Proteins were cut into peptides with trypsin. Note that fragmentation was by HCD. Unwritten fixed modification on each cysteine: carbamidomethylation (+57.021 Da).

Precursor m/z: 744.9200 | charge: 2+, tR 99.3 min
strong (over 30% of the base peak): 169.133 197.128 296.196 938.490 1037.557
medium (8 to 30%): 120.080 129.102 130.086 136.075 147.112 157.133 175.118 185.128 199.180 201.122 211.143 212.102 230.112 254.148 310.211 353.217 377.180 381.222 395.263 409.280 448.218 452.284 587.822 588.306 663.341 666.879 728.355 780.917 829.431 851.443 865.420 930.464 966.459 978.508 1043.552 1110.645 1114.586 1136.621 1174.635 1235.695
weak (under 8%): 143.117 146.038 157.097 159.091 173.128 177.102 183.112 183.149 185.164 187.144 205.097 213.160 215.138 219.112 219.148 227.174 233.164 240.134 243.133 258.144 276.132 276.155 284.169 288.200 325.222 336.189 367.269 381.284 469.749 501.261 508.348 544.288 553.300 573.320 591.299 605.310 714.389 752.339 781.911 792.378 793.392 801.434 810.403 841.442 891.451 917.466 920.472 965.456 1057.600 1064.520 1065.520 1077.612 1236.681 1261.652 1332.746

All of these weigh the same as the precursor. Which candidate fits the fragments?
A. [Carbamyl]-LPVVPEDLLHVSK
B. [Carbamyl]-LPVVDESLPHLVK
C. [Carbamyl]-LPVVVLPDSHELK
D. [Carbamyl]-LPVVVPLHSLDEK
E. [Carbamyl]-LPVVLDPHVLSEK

[Carbamyl]-LPVVVPLHSLDEK, choice D.

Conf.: almost certain, 99%
Peak assignments: a1+ (129.102) | y1-NH3+ (130.086) | y1+ (147.112) | b1+ (157.097) | b2+ (254.148) | y2-H2O+ (258.144) | y2+ (276.155) | internal-PVV (296.196) | internal-VPL (310.211) | a3+ (325.222) | b3+ (353.217) | internal-PVVV (395.263) | internal-VVPL (409.280) | b4+ (452.284) | y8++ (469.749) | y5+ (591.299) | internal-PLHSLD (663.341) | y12++ (666.879) | y6+ (728.355) | y7+ (841.442) | y8-H2O+ (920.472) | y8+ (938.490) | y9+ (1037.557) | y10+ (1136.621) | y11+ (1235.695) | y12+ (1332.746)